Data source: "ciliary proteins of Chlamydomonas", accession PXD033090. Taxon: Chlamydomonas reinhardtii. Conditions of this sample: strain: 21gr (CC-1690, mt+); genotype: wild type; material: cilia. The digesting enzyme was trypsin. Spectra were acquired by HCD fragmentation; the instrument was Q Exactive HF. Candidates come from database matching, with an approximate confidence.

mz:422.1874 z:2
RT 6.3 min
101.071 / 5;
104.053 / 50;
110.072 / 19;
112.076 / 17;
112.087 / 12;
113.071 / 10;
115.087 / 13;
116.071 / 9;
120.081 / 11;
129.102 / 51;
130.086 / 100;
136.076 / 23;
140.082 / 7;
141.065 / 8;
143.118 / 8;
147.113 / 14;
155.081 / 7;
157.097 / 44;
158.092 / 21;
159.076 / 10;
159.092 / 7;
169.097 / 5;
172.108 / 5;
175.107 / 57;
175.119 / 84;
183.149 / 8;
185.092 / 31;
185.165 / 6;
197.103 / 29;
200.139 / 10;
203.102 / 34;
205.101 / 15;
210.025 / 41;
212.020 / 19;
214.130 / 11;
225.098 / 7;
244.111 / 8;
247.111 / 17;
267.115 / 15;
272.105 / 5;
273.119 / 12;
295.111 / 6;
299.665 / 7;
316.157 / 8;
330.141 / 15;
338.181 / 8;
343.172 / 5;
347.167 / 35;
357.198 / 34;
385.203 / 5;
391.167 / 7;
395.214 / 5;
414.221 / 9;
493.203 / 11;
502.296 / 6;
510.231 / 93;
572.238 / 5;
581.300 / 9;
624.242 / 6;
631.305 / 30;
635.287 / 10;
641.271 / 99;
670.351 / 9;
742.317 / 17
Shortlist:
* TTMYGDR [99%]
Modified residues: none | Formula: C34H54N10O13S | Intensity explained: 48% | Taxon: Chlamydomonas reinhardtii | Measured neutral mass: 842.360 Da
Peak annotations: 641.271 y5; 510.231 y4; 175.119 y1; 175.107 a2; 104.053 Imm-M; 347.167 y3; 203.102 b2; 185.092 b2-H2O; 136.076 Imm-Y; 158.092 y1-NH3; 742.317 y6; 330.141 y3-NH3; 267.115 internal MY-CO; 112.087 Imm-R-NH3; 273.119 y2-NH3; 493.203 y4-NH3; 624.242 y5-NH3; 295.111 internal MY